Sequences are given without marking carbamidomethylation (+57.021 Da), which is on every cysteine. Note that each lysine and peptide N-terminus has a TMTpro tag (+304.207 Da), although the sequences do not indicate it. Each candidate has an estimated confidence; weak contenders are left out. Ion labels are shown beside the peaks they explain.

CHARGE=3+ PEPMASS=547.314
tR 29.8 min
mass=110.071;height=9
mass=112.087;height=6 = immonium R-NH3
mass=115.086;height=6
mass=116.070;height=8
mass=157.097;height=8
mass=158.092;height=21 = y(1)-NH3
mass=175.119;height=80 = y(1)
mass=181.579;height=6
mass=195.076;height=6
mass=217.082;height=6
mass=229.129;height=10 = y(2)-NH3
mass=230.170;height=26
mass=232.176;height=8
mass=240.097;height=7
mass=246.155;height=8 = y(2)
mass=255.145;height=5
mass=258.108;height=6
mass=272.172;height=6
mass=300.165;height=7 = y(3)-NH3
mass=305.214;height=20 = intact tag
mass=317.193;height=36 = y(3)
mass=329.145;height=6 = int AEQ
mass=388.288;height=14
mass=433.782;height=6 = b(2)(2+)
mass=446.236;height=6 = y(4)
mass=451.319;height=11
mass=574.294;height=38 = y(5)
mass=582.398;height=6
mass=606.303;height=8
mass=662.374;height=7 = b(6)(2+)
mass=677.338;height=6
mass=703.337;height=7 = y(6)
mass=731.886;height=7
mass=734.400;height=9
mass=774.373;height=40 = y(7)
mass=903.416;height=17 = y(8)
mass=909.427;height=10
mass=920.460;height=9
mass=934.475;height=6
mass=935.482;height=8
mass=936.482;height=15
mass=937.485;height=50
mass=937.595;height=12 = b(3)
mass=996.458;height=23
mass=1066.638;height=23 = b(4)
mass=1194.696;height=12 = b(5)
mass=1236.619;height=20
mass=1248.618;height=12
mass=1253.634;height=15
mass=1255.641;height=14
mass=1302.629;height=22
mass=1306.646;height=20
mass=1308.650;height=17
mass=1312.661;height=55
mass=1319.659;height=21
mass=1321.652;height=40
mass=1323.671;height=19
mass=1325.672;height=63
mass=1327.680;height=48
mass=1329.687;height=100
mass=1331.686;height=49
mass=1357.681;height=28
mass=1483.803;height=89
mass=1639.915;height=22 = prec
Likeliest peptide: KEAEQEAAR, probability 0.99
PTMs: only the fixed ones
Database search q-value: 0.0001
Source protein: Plectin (Plec, Q9QXS1)
Position in protein: 2285-2293
Protein's organism: Mus musculus
Measured neutral mass: 1638.920 Da

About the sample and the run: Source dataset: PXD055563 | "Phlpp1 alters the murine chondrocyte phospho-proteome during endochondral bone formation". Organism of origin: Mus musculus. Experimental condition: material: chondrocytes; extract: total protein (unenriched); fraction: 10. For digestion, trypsin was used. MS instrument: Orbitrap Fusion Lumos.